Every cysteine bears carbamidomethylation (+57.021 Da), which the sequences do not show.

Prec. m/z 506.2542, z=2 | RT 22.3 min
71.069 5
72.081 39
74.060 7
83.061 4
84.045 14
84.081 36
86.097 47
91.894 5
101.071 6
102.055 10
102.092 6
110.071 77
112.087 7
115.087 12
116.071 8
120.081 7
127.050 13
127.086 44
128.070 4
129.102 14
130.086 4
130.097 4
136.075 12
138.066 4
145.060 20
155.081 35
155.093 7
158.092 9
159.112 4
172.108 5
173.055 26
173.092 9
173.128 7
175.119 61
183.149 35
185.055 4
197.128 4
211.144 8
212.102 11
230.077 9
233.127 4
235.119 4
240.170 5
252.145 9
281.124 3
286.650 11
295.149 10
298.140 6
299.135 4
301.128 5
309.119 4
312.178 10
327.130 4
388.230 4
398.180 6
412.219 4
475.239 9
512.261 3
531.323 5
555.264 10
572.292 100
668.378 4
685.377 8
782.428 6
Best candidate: N(deam)GGPLPYHR
Probability: 0.98
Runners-up: none
Calculated mass: 1010.4934 Da
Explained intensity: 67%
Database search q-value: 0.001
Residues whose order the peaks leave open: N1-G2
Interpreted peaks: 86.097 = Imm-L/I | 110.071 = Imm-H | 112.087 = Imm-R-NH3 | 127.086 = internal GP-CO | 136.075 = Imm-Y | 145.060 = a2 | 155.081 = internal GP | 158.092 = y1-NH3 | 173.055 = b2 | 175.119 = y1 | 183.149 = internal PL-CO | 211.144 = internal PL | 212.102 = internal GGP | 230.077 = b3 | 286.650 = y4++ | 295.149 = y2-NH3 | 299.135 = a4 | 301.128 = internal YH | 309.119 = b4-H2O | 312.178 = y2 | 327.130 = b4 | 398.180 = internal PYH | 475.239 = y3 | 555.264 = y4-NH3 | 572.292 = y4 | 685.377 = y5 | 782.428 = y6

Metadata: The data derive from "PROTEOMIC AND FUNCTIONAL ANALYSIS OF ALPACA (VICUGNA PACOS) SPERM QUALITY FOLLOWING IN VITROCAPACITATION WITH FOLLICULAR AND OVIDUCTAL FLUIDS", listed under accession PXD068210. The analysed material came from Vicugna pacos. The sample: material: follicular fluid; time: preovulatory (7-9 mm follicles). Digestion of the proteins employed trypsin. Fragmentation was carried out by HCD, with Q Exactive as the instrument.